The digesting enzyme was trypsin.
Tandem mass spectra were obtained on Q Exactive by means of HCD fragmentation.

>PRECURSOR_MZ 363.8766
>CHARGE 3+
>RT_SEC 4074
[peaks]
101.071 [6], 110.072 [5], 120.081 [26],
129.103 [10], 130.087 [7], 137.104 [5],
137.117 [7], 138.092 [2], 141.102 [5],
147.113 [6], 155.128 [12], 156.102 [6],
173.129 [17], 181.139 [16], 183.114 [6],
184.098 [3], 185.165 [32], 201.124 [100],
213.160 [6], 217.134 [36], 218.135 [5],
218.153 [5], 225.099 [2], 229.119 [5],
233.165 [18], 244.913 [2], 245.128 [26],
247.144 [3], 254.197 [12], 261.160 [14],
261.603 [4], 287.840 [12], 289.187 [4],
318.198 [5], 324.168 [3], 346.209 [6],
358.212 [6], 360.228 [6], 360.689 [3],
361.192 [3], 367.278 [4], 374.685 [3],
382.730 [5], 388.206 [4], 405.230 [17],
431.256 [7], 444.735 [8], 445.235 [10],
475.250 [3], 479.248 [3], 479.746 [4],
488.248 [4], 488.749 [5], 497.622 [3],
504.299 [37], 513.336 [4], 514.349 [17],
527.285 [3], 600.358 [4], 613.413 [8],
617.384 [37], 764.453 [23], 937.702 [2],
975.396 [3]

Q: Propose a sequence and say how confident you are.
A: DLPFIVSHR[Label:13C(6)] [99%]

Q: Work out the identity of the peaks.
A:
- 181.139: y1
- 318.198: y2
- 405.230: y3
- 504.299: y4
- 617.384: y5
- 764.453: y6
- 382.730: y6^2
- 431.256: y7^2
- 287.840: y7^3
- 229.119: b2
- 388.206: y3-NH3
- 600.358: y5-NH3
- 201.124: a2
- 185.165: internal IV-CO
- 213.160: internal IV
- 217.134: internal PF-CO
- 225.099: internal SH
- 233.165: internal FI-CO
- 245.128: internal PF
- 261.160: internal FI
- 324.168: internal VSH
- 358.212: internal LPF
- 360.228: internal FIV
- 110.072: H immonium
- 120.081: F immonium
- 218.135: internal PF-CO isotope